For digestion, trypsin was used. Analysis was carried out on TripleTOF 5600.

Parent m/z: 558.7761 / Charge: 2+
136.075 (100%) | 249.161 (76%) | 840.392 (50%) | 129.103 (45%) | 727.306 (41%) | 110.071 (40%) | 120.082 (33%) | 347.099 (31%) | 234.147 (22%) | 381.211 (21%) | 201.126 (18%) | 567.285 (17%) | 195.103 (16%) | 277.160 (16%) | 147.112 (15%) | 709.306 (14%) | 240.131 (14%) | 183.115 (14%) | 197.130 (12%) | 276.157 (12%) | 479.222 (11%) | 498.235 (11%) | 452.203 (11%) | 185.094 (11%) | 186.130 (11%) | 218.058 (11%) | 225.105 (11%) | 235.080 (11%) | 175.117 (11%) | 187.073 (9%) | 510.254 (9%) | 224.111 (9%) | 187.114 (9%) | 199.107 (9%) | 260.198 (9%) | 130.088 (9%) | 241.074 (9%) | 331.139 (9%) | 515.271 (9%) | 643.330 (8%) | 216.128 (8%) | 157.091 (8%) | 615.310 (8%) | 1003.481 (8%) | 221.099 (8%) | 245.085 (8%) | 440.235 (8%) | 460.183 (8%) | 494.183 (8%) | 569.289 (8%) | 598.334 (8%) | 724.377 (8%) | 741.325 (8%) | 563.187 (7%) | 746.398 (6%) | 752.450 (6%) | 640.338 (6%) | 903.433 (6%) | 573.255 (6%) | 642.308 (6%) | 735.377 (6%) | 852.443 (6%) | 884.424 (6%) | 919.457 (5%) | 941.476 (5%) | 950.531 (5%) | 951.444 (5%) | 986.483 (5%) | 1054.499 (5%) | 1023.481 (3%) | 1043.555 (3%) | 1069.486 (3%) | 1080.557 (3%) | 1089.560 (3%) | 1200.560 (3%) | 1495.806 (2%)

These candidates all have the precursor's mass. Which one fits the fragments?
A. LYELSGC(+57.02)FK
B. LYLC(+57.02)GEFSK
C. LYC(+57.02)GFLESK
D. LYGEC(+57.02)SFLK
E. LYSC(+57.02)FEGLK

Candidate B. In terms of matched b and y ions, the counts are 3 for A, 8 for B, 4 for C, 4 for D and 4 for E.

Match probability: 0.99
Ion assignments: 120.082 -> immonium F, 129.103 -> y1-H2O, 130.088 -> y1-NH3, 136.075 -> immonium Y, 147.112 -> y1, 187.073 -> internal GE, 218.058 -> internal C(+57.02)G, 234.147 -> y2, 249.161 -> a2, 277.160 -> b2, 347.099 -> internal C(+57.02)GE, 381.211 -> y3, 460.183 -> internal LC(+57.02)GE, 510.254 -> y4, 567.285 -> y5, 709.306 -> y6-H2O, 727.306 -> y6, 840.392 -> y7